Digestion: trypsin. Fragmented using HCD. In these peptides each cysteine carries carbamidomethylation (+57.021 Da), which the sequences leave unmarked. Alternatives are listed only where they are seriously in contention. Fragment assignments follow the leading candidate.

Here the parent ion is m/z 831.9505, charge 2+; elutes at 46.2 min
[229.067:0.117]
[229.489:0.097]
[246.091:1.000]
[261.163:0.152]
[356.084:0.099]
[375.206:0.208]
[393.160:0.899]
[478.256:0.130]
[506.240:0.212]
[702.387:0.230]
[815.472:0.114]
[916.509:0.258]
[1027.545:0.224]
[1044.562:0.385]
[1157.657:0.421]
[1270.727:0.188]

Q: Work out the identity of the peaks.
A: b2-NH3 229.067, b2 246.091, internal NFL 375.206, b3 393.160, b4 506.240, y6 702.387, y7 815.472, y8 916.509, y9-NH3 1027.545, y9 1044.562, y10 1157.657, y11 1270.727

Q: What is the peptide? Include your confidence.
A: MNFLIQTINNLVDK
Assignment confidence: secure
Competing matches: none in contention